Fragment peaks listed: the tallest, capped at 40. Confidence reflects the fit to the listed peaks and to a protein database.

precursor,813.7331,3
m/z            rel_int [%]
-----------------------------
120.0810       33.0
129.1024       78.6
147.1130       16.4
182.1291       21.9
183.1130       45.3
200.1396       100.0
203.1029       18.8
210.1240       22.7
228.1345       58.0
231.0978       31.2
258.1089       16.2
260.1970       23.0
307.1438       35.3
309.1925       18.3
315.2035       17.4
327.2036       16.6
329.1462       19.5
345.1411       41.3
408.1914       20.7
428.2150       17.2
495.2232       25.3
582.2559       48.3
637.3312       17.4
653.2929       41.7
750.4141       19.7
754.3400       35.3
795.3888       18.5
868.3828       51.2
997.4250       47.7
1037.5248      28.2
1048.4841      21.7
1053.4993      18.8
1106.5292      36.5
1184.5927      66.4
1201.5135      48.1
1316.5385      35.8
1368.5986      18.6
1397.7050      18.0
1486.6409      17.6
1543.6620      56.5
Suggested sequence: QVVQEALKGGIDGFENTASSTC[+57.0215]K (0.99)
Mods: carbamidomethylation on C22
Molecular formula: C102H167N29O38S
Calculated mass: 2438.1748 Da
Share of listed intensity explained: 75%
Residues whose order the peaks leave open: Q1-V2, Q4-K8, G10-I11, G13-F14
Matched peaks:
mz,ion
200.14,a2
129.10,y1-H2O
228.13,b2
1543.66,y15
868.38,y8
582.26,y5
1201.51,y11
997.43,y9
653.29,y6
345.14,ENT internal
1106.53,y21++
1316.54,y12
307.14,y2
754.34,y7
120.08,immonium F
495.22,y4
210.12,b2-H2O
1048.48,y20-NH3++
408.19,y3
750.41,b7-H2O
329.15,QEA internal
309.19,b3-H2O
1486.64,y14
637.33,b6-H2O
428.22,VQEA internal
327.20,b3
147.11,y1
258.11,QE internal

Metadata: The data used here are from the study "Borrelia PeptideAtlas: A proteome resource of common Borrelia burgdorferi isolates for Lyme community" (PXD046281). The sample derives from Borreliella burgdorferi.